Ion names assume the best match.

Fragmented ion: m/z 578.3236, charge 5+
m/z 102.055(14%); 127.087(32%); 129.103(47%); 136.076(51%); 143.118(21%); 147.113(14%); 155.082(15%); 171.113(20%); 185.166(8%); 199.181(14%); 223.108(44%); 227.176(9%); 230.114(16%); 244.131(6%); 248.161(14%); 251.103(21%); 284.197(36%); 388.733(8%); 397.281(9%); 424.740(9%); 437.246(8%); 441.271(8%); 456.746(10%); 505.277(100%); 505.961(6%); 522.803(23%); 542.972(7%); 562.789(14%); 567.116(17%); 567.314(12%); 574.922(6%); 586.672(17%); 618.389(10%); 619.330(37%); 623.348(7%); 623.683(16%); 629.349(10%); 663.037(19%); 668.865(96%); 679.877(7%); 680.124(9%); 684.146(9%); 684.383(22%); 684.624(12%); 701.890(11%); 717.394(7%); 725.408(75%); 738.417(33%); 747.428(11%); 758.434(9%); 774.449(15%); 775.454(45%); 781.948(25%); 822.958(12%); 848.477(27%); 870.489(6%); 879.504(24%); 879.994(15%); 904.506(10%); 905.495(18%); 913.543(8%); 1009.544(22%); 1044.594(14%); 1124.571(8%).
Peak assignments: y(1) +K at 147.113; y(2) +T at 248.161; y(5) +LKE at 618.389; y(6) +E at 747.428; y(7) +T at 848.477; y(7)^2 at 424.740; y(9) +PV at 1044.594; y(9)^2 at 522.803; y(12)^2 +KTE at 701.890; y(13)^2 +L at 758.434; y(13)^3 at 505.961; y(14)^2 +E at 822.958; y(15)^2 +I at 879.504; y(15)^3 at 586.672; y(16)^3 +Q at 629.349; y(17)^3 +T at 663.037; y(18)^3 +Y at 717.394; b(2) +GP at 155.082; b(7) at 738.417; y(1)-H2O at 129.103; y(15)-H2O^2 at 870.489; a(2) at 127.087; p-NH3^5 at 574.922; imm. E at 102.055; imm. Y at 136.076
Match: GPVKINEYTQIELKTEPVTELKETK
P(correct): 99%
Lower-ranked matches: -
PTMs: none
Chemical formula: C129H215N31O43
Calculated monoisotopic mass: 2886.5590 Da
Mass error: +7.8 ppm
Matched intensity: 34%
Bonds covered: 14 of 24
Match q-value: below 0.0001
Protein's organism: Methanococcus maripaludis
Precursor neutral mass: 2886.582 Da
Further peaks fit a co-eluting peptide: GLLIVLDPHNSEVAKK, 3+, precursor 578.34. Ions: b(2) at 171.113; b(3) at 284.197; b(4) at 397.281; y(9) at 1009.544; y(10) at 1124.571

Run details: Species listed for the study: Nitratidesulfovibrio vulgaris str. Hildenborough and Methanococcus maripaludis S2. Experimental condition: treatment: monoculture; material: whole cells; medium: CCMA medium, anaerobic, 37 °C; time: stationary phase. Enzyme used for proteolysis: trypsin. Tandem mass spectra were obtained on Orbitrap Exploris 480 by means of HCD fragmentation.